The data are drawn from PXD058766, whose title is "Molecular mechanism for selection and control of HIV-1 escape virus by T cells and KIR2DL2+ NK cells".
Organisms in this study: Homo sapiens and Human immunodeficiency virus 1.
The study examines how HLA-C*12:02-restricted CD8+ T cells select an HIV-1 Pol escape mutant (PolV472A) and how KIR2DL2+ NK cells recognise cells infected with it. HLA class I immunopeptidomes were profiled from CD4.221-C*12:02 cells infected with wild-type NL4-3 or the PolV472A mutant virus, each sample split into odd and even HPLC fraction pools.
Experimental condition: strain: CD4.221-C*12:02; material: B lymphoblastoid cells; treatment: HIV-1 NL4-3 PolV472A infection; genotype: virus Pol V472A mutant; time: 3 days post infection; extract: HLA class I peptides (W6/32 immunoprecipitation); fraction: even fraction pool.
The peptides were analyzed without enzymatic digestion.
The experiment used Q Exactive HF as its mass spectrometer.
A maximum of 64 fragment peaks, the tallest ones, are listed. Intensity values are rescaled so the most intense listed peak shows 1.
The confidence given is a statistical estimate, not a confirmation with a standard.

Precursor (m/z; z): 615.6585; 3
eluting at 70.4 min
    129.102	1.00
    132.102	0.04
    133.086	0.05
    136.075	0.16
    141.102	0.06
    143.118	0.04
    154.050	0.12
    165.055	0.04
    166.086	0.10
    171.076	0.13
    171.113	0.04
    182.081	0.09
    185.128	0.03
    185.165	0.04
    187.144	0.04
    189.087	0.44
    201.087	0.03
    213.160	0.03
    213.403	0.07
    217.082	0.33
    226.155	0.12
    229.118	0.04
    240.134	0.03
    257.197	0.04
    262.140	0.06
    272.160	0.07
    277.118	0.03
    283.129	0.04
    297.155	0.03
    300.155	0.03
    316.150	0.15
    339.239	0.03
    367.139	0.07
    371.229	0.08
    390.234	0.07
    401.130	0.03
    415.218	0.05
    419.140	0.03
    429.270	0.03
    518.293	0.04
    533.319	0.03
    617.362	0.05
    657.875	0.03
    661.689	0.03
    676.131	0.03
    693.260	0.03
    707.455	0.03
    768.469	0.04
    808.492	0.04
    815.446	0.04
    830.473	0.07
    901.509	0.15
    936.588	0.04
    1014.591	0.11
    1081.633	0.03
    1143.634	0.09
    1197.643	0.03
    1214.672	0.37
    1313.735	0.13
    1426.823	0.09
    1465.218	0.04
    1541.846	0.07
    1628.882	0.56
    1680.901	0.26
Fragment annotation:
* 143.118 = int VA-CO
* 171.113 = int VA
* 185.128 = int IA
* 185.165 = int LV-CO
* 189.087 = a2
* 201.087 = int AE
* 213.160 = int LV
* 217.082 = b2
* 229.118 = int DL
* 257.197 = int KK
* 262.140 = y2
* 300.155 = int VAE
* 316.150 = int SDL
* 390.234 = y3
* 401.130 = b4-H2O
* 415.218 = int SDLV
* 419.140 = b4
* 518.293 = y4
* 617.362 = y5
* 830.473 = y7
* 901.509 = y8
* 1014.591 = y9
* 1143.634 = y10
* 1197.643 = y11-NH3
* 1214.672 = y11
* 1313.735 = y12
* 1426.823 = y13
* 1541.846 = y14
* 1628.882 = y15
Top candidate: SESDLVAEIANVVQKKD (confidence 99%)
Chemical formula: C78H133N21O30
Theoretical neutral mass: 1843.9527 Da
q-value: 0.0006
Protein: Peptidyl-glycine alpha-amidating monooxygenase (PAM, P19021)
Location: 418-434
Protein's organism: Homo sapiens
Order taken from the database: S1-E2, N11-V12, K16-D17